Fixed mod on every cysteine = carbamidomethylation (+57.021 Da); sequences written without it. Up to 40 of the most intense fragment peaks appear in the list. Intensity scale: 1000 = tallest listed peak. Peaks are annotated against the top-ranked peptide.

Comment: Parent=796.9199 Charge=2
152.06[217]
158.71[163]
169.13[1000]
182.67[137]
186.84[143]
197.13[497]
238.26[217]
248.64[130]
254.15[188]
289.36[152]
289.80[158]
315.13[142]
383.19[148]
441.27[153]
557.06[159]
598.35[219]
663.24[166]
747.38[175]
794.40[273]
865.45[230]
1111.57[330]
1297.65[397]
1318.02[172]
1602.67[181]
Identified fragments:
- 794.40: y7
- 865.45: y8
- 1111.57: y10
- 1297.65: y12
- 747.38: y14^2
- 197.13: b2
- 169.13: a2
- 254.15: internal PVG
- 383.19: internal PVGE
Ranked matches:
- VPVGEFVAYAENAVK (prob. 90%)
Calculated monoisotopic mass: 1591.8246 Da; Error: +0.4 ppm; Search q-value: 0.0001; Species: Caenorhabditis elegans; Observed mass: 1591.825 Da; Order not shown by the fragments: G4-E5, F6-V7, Y9-K15

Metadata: This one is from Caenorhabditis elegans. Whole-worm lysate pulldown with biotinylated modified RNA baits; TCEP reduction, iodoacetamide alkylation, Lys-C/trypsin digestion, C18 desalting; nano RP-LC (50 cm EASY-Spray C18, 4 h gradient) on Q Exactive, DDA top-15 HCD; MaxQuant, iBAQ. The sample: material: whole worm lysate, RNA bait pulldown; time: gravid adult; medium: NGM plates with E. coli HB101. Enzymatic digestion was performed using trypsin. Tandem mass spectra were obtained on Q Exactive. The peak lists were processed by MaxQuant, which moves fragments of known charge to their 1+ m/z.